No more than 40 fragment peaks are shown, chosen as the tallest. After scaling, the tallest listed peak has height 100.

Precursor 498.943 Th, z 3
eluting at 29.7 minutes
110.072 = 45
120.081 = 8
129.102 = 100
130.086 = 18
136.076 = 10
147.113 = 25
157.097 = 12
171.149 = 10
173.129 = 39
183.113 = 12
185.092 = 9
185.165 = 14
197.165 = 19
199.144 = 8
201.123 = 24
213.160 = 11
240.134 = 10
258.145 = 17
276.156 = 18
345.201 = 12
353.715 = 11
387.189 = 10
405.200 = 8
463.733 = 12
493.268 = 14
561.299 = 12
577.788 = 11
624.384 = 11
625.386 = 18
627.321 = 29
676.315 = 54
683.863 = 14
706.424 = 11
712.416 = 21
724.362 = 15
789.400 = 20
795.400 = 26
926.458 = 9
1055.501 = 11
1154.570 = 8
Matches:
1) KIVVEHLGVDEEK, 0.99
Modifications: none | Molecular formula: C66H111N17O22 | Calculated monoisotopic mass: 1493.8090 Da | Explained intensity: 69% | Bond coverage: 10 of 12 | Source protein: Acyl carrier protein (acpP, A1B2X1)
Peak assignments: {"129.102": "y1-H2O", "676.315": "y6", "110.072": "imm. H", "627.321": "y11(2+)", "147.113": "y1", "789.400": "y7", "130.086": "y1-NH3", "276.156": "y2", "258.145": "y2-H2O", "493.268": "parent-NH3(3+)", "185.165": "internal IV-CO", "683.863": "y12(2+)", "463.733": "y8(2+)", "345.201": "b6-NH3(2+)", "157.097": "internal GV", "353.715": "b6(2+)", "706.424": "b6", "577.788": "y10(2+)", "1055.501": "y9", "213.160": "internal IV", "387.189": "y3-H2O", "171.149": "internal VV-CO", "926.458": "y8", "405.200": "y3", "1154.570": "y10", "199.144": "internal VV"}

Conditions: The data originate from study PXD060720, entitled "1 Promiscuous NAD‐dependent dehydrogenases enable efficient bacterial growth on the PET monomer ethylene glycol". The sample material stems from Paracoccus denitrificans SD1. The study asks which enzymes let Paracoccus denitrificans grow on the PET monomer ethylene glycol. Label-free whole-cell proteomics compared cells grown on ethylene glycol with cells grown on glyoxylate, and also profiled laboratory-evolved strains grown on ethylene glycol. The sample: material: cells. The protein sample was treated with trypsin for digestion. Spectra from Orbitrap Exploris 480, fragmentation method HCD.